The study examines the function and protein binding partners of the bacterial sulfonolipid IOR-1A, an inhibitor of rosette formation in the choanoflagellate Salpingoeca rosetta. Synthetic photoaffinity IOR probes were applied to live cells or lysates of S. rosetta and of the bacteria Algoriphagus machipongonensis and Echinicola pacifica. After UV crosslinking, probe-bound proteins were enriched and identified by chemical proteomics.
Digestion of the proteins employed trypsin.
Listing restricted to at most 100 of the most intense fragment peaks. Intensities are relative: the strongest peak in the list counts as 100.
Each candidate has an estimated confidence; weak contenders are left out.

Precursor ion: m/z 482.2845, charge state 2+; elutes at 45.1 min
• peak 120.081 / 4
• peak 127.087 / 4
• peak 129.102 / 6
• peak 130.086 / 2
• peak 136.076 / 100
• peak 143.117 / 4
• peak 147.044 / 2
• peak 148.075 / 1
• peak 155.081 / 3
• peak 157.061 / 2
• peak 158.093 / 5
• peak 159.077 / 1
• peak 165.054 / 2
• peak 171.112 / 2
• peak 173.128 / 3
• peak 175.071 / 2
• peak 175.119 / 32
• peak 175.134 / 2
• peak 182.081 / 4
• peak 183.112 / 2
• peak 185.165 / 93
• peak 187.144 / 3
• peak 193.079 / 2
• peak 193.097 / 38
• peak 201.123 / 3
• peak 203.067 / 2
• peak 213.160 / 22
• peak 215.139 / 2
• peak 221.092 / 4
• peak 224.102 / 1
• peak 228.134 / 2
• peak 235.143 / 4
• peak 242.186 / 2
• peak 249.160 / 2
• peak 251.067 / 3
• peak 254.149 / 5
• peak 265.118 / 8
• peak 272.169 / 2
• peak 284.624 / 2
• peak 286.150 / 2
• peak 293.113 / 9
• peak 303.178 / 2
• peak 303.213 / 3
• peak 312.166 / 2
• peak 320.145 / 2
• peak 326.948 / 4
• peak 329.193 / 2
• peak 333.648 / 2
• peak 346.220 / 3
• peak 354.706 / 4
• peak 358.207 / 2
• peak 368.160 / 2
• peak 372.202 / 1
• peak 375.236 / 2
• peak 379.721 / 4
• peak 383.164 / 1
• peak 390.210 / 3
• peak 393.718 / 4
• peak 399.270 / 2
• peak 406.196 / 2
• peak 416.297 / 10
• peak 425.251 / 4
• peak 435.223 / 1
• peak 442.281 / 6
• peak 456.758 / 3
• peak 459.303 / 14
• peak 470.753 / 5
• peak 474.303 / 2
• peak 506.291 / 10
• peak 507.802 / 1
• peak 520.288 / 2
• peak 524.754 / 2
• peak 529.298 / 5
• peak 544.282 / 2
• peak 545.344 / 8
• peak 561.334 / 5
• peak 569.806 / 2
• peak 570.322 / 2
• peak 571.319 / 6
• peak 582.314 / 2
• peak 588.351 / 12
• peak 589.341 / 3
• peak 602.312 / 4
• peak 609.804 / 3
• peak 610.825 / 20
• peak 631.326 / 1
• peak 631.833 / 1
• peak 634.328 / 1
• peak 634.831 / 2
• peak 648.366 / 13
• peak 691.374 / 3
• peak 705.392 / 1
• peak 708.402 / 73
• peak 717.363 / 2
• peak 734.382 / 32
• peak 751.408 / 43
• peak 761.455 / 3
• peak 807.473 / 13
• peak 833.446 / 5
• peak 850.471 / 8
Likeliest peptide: IVYELK(+43.01)R (prob. 90%)
Mods: carbamylation on K6
Formula: C44H74N12O12
Calculated mass: 962.5549 Da
Precursor mass error: -0.5 ppm
Share of listed intensity explained: 52%
Order taken from the database: none
Peaks accounted for: [(175.119, "y1"), (346.220, "y2"), (459.303, "y3"), (588.351, "y4"), (751.408, "y5"), (850.471, "y6"), (213.160, "b2"), (158.093, "y1-NH3"), (329.193, "y2-NH3"), (442.281, "y3-NH3"), (571.319, "y4-NH3"), (734.382, "y5-NH3"), (833.446, "y6-NH3"), (185.165, "a2"), (265.118, "int. YE-CO"), (293.113, "int. YE"), (406.196, "int. YEL"), (136.076, "Imm-Y")]